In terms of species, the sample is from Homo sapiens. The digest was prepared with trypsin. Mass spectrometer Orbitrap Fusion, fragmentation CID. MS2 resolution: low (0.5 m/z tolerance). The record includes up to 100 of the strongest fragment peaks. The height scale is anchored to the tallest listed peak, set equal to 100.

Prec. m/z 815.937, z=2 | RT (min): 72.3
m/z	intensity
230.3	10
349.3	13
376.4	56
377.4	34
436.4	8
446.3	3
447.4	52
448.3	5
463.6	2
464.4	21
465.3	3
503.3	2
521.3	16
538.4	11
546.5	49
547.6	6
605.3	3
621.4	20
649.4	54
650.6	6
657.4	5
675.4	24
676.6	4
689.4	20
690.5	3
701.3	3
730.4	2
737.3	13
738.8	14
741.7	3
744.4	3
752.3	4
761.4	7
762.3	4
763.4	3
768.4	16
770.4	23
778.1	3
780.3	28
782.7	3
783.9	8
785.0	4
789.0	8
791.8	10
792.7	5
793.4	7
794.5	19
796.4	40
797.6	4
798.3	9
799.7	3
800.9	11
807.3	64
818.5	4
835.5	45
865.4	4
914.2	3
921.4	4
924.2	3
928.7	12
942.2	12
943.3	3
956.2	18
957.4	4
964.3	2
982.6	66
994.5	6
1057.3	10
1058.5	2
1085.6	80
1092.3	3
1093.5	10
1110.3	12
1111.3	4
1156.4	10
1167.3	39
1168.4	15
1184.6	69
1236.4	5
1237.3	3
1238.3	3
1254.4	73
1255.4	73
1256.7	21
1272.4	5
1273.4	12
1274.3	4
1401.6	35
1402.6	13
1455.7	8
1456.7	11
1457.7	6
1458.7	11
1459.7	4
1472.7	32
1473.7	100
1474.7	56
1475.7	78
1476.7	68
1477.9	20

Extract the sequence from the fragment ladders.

The precursor's neutral mass is 1629.859 Da, given m/z 815.937 and charge 2+.

y ions, from the C-terminus, starting at water plus a proton (19.018):
y1 376.4: +357.4 = K(+229.16)
y2 447.4: +71.0 = A
y3 546.5: +99.1 = V
y4 675.4: +128.9 = E
y5 835.5: +160.1 = C(+57.02)
y6 982.6: +147.1 = F
y? 1254.4: +271.8 = residues left unassigned
Subtract the last y ion from the whole peptide (MH+): 376.5 = F with the terminal +229.16

The b-ion series, read from the N-terminus, with a start of 1.007 (one proton):
b2 464.4: +463.4 = a gap that could be A + Y, or F + S, or H + P, or M(+15.99) + S, after taking off the terminal +229.16
b3 521.3: +56.9 = G
b4 649.4: +128.1 = Q
b5 796.4: +147.0 = F
b7 1085.6: +289.2 = a gap that could be C(+57.02) + E
b8 1184.6: +99.0 = V
Whole peptide (MH+, less water) minus the last b ion: 428.3 = a gap that could be A + K(+229.16)

Joining the ladders at b 464.4 and y 1254.4: 86.9 = S

(tmt)-FSGQFC(cam)EVAK(tmt) matches; calculated mass 1629.859 Da.

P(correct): 99%
Fragment annotation:
ion	m/z
a1	349.3
y1	376.4
a2	436.4
b2-H2O	446.3
y2	447.4
y2 13C	448.3
b2	464.4
b2 13C	465.3
b3-H2O	503.3
b3	521.3
y3	546.5
y3 13C	547.6
a4	621.4
b4	649.4
b4 13C	650.6
y4-H2O	657.4
y4	675.4
y4 13C	676.6
b5	796.4
prec-H2O²⁺	807.3
y5-NH3	818.5
y5	835.5
y6	982.6
b7	1085.6
y7-NH3	1093.5
b8	1184.6
y9	1254.4
y9 13C	1255.4